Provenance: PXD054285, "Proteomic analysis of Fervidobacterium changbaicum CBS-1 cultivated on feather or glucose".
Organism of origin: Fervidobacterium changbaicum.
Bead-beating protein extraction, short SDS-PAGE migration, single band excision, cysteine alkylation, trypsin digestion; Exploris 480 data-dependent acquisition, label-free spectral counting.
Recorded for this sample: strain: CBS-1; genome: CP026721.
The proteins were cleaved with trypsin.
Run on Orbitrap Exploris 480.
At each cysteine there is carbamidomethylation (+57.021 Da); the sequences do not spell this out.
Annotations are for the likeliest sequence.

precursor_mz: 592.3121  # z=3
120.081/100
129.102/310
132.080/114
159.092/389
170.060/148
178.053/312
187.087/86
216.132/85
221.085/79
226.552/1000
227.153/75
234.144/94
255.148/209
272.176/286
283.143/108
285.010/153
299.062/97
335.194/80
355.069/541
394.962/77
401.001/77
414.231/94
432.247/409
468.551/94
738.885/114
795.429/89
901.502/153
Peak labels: {"234.14": "y2", "335.19": "y3", "432.25": "y4", "901.50": "y9", "129.10": "y1-H2O", "216.13": "y2-H2O", "414.23": "y4-H2O", "272.18": "a2", "159.09": "Imm-W"}
Candidates:
1. WLETTDKGGIEIPTSK: 0.90
Modifications: none
Elemental formula: C79H127N19O27
Calculated mass: 1773.9149 Da
Share of listed intensity explained: 35%
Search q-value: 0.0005
Source protein: Peptide ABC transporter substrate-binding protein (CBS1_00730, A0ABX5QPV6)
Protein positions: 579-594
Stretches of unproven order: W1-K7, G8-I12, S15-K16